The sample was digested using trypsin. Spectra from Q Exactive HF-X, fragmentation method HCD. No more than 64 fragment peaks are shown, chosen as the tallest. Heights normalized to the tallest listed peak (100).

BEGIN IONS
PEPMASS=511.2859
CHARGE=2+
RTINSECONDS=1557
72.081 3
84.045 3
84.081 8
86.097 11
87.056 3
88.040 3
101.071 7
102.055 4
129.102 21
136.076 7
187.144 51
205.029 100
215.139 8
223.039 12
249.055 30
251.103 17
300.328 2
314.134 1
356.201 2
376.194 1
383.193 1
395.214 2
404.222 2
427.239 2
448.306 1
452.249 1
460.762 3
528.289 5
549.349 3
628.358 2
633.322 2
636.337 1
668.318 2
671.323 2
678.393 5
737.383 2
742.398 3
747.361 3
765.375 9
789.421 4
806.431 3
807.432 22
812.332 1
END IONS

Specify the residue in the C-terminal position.
K (lysine).

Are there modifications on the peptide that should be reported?
Yes, specifically a heavy SILAC label on R6 and a heavy SILAC label on K8.

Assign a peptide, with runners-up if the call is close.
TIEELR[Label:13C(6)15N(4)]DK[Label:13C(6)15N(2)] (confidence 99%)

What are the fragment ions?
y4 at 549.349, y5 +E at 678.393, y6 +E at 807.432, y6 2+ at 404.222, y7 2+ +I at 460.762, b2 +TI at 215.139, y6-H2O at 789.421, y6-H2O 2+ at 395.214, y7-NH3 2+ at 452.249, a2 at 187.144, Imm-E-H2O at 84.045, Imm-L/I at 86.097, Imm-D at 88.040, Imm-E at 102.055